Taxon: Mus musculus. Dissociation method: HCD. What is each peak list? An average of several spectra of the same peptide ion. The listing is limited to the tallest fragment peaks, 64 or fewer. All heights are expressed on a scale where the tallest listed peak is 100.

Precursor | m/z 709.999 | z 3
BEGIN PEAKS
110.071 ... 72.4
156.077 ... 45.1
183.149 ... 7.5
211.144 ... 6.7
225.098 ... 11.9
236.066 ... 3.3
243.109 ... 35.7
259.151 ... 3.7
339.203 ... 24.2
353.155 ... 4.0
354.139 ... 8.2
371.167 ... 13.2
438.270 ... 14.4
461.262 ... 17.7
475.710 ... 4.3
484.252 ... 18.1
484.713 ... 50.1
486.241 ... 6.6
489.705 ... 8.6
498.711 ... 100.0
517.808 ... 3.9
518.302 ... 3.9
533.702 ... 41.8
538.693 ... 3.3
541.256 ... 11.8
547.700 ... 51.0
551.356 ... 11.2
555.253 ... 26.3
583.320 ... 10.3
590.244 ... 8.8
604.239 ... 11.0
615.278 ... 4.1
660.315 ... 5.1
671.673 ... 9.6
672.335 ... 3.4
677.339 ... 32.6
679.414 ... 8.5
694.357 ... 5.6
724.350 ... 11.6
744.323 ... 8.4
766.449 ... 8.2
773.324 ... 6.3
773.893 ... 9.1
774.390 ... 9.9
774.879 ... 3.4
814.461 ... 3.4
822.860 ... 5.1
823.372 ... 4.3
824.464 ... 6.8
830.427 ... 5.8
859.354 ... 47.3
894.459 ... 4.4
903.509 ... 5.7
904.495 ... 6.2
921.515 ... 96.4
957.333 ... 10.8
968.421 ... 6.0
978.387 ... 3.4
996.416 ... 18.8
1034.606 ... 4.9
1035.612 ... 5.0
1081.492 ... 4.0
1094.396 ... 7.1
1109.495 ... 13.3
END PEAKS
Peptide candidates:
- (itraq4)-NS(ph)ASEEDHLPLQVLQSH | 60%
- (itraq4)-NSAS(ph)EEDHLPLQVLQSH | 35%
Same sequence; the site is what is uncertain.
Protein: Transient receptor potential cation channel subfamily V member 2 (Trpv2, Q9WTR1); Protein positions: 740-756; Protein's organism: Mus musculus
Explained peaks (top candidate): y1 +H at 156.077, y2 +S at 243.109, y3 +Q at 371.167, y4 +L at 484.252, y5 +V at 583.320, y7 +LQ at 824.464, y8 +P at 921.515, y8^2+ at 461.262, y9 +L at 1034.606, y9^2+ at 517.808, b1 +(itraq4)-N at 259.151, b7 at 957.333, b8 +H at 1094.396, b8^2+ at 547.700, b9^2+ +L at 604.239, y2-H2O at 225.098, y3-H2O at 353.155, y3-NH3 at 354.139, y6-NH3 at 694.357, y8-H2O at 903.509, y8-NH3 at 904.495, b4-H3PO4 at 486.241, b5-H3PO4 at 615.278, b6-H3PO4 at 744.323, b7-H3PO4 at 859.354, b8-H3PO4 at 996.416, b8-H3PO4^2+ at 498.711, b8-H2O^2+ at 538.693, b9-H3PO4 at 1109.495, b9-H3PO4^2+ at 555.253, b11-H3PO4^2+ at 660.315, b12-H3PO4^2+ at 724.350, b13-H3PO4^2+ at 773.893, b14-H3PO4^2+ at 830.427, b15-H3PO4^2+ at 894.459, p-H3PO4^3+ at 677.339, internal-LP-CO at 183.149, internal-LP at 211.144, internal-PLQ at 339.203, internal-PLQV at 438.270, internal-PLQVL at 551.356, internal-PLQVLQ at 679.414, imm(H) at 110.071, y9^2+ M+1 at 518.302, b13-H3PO4^2+ M+1 at 774.390, b13-H3PO4^2+ M+2 at 774.879, y9 M+1 at 1035.612